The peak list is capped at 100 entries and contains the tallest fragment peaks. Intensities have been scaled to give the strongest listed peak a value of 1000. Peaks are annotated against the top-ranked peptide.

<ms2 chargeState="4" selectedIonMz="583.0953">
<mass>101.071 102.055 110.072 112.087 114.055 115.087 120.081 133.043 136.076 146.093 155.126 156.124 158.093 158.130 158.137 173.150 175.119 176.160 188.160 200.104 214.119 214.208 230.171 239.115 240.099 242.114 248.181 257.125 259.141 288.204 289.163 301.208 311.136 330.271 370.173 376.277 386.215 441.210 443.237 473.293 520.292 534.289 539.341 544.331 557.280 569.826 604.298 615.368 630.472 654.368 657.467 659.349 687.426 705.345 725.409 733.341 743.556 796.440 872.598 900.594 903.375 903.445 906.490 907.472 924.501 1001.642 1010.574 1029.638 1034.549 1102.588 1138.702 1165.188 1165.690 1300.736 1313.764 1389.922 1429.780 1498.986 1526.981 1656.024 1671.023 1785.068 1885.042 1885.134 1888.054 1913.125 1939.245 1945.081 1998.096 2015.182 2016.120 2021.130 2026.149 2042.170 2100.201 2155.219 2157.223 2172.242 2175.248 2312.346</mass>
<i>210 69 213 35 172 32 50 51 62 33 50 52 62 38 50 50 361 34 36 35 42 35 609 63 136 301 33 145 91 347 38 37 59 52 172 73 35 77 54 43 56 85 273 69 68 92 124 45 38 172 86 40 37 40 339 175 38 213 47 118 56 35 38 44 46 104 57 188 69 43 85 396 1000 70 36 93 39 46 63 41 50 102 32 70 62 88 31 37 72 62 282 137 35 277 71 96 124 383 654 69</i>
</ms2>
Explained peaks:
- 175.119: y(1) +R
- 288.204: y(2) +L
- 659.349: y(5) +NQE
- 1300.736: y(8) +HFK(tmt)
- 1429.780: y(9) +E
- 301.208: b(1) +(tmt)-A
- 900.594: b(4) +K(tmt)LE
- 1029.638: b(5) +E
- 1313.764: b(7) +HF
- 1671.023: b(8) +K(tmt)
- 1785.068: b(9) +N
- 1913.125: b(10) +Q
- 2042.170: b(11) +E
- 158.093: y(1)-17
- 630.472: a(2)
- 743.556: a(3)
- 872.598: a(4)
- 1001.642: a(5)
- 1885.134: a(10)
- 1165.188: precursor^2
- 101.071: imm(Q)
- 102.055: imm(E)
- 110.072: imm(H)
- 112.087: imm(R-17)
- 120.081: imm(F)
- 230.171: whole tag
- 1165.690: precursor^2 isotope
Peptide: (tmt)-AK(tmt)LEEHFK(tmt)NQELR [99%]
Mods: a TMT 6/10/11-plex tag on the N-terminus, a TMT 6/10/11-plex tag on K2 and a TMT 6/10/11-plex tag on K8
Monoisotopic mass: 2328.3522 Da
Matched intensity: 41%
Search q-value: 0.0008
Taxon: Homo sapiens
Neutral mass: 2328.352 Da

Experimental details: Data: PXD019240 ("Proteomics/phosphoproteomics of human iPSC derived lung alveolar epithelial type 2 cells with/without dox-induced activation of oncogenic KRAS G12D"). Taxon: Homo sapiens. The sample was digested using trypsin. Instrument used: Q Exactive HF-X. Note that fragments of known charge are reported as if singly charged.